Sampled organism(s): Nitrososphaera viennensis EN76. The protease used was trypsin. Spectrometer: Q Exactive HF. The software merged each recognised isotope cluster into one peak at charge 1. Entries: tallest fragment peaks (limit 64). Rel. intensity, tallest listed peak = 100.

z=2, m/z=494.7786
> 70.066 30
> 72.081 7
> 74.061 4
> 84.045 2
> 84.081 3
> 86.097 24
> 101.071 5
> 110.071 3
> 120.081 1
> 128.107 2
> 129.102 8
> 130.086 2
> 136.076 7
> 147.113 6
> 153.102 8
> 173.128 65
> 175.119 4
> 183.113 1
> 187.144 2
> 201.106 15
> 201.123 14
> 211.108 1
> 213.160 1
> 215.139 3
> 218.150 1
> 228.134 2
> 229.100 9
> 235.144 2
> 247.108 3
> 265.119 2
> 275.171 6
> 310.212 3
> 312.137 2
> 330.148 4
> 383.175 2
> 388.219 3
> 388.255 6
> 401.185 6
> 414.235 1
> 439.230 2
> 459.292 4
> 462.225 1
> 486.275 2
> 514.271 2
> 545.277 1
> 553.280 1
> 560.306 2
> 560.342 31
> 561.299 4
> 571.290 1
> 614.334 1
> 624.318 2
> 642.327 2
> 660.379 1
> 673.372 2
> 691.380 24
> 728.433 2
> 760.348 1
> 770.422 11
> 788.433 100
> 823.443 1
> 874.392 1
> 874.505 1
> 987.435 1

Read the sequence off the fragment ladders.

Taking the precursor at m/z 494.7786 with its charge of 2+, we get a neutral mass of 987.543 Da.

y ladder (C-terminus first), start = water + proton (19.018):
y1 147.113: +128.095 = K
y2 218.150: +71.037 = A
y3 275.171: +57.021 = G
y4 388.255: +113.084 = L/I
y5 459.292: +71.037 = A
y6 560.342: +101.050 = T
y7 691.380: +131.038 = M
y8 788.433: +97.053 = P
Beyond the last y ion, up to the whole peptide (MH+): 200.12 = a gap that may be L/I + S, or T + V (this step gives no order)

These singly charged ions give only part of the sequence: <gap 200.12>PMTALGAK. L stands for leucine or isoleucine, which have the same mass.

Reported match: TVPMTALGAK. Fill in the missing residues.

- TV: calculated 200.116, observed 200.12
The whole peptide comes to 987.542 Da, against 987.543 measured.

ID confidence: 99%
Matched peaks: {"147.113": "y1", "218.150": "y2", "275.171": "y3", "388.255": "y4", "459.292": "y5", "560.342": "y6", "691.380": "y7", "788.433": "y8", "201.123": "b2", "129.102": "y1-H2O", "130.086": "y1-NH3", "673.372": "y7-H2O", "770.422": "y8-H2O", "183.113": "b2-H2O", "74.061": "a1", "173.128": "a2", "201.106": "int(PM-CO)", "229.100": "int(PM)", "312.137": "int(PMT-H2O)", "330.148": "int(PMT)", "401.185": "int(PMTA)", "514.271": "int(PMTAL)", "571.290": "int(PMTALG)", "70.066": "imm P", "72.081": "imm V", "84.081": "imm K-NH3", "86.097": "imm L/I"}